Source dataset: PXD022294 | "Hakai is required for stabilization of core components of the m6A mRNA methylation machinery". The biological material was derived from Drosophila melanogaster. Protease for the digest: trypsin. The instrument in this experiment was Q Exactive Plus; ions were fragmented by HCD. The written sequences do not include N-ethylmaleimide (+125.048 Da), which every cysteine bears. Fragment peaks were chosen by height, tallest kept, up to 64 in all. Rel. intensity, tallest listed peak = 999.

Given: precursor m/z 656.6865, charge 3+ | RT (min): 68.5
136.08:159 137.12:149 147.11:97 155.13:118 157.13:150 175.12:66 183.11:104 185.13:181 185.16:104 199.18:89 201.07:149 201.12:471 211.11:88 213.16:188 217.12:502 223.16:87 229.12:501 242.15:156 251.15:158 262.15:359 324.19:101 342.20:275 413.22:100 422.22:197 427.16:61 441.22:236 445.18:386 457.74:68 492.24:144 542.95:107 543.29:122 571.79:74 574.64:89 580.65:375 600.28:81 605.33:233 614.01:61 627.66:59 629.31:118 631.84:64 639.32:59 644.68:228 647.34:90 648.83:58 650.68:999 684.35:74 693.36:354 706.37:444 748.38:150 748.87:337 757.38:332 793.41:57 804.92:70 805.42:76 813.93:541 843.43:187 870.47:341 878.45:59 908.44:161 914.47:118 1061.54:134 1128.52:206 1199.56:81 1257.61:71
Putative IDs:
  EVIIQKDEVAHTLTESR 99%
Elemental formula: C84H142N24O30
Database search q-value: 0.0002
Neutral mass: 1967.038 Da
Residues whose order the peaks leave open: E1-V2, E8-V9, T14-E15
Fragment assignments:
136.08 159 ?
137.12 149 ?
147.11 97 ?
155.13 118 ?
157.13 150 ?
175.12 66 y1
183.11 104 ?
185.13 181 ?
185.16 104 int(VI-CO)
199.18 89 ?
201.07 149 ?
201.12 471 a2
211.11 88 b2-H2O
213.16 188 int(VI)
217.12 502 ?
223.16 87 ?
229.12 501 b2
242.15 156 int(IQ)
251.15 158 ?
262.15 359 y2
324.19 101 b3-H2O
342.20 275 b3
413.22 100 y7-H2O^2
422.22 197 y7^2
427.16 61 ?
441.22 236 ?
445.18 386 ?
457.74 68 y8^2
492.24 144 y4
542.95 107 y14^3
543.29 122 y14^3 isotope
571.79 74 y10^2
574.64 89 ?
580.65 375 y15^3
600.28 81 ?
605.33 233 y5
614.01 61 ?
627.66 59 ?
629.31 118 y11^2
631.84 64 b11^2
639.32 59 ?
644.68 228 ?
647.34 90 ?
648.83 58 ?
650.68 999 prec-H2O^3
684.35 74 y12-H2O^2
693.36 354 y12^2
706.37 444 y6
748.38 150 y13-H2O^2
748.87 337 y13-NH3^2
757.38 332 y13^2
793.41 57 ?
804.92 70 y14-H2O^2
805.42 76 y14-NH3^2
813.93 541 y14^2
843.43 187 y7
870.47 341 y15^2
878.45 59 ?
908.44 161 ?
914.47 118 y8
1061.54 134 ?
1128.52 206 ?
1199.56 81 ?
1257.61 71 y11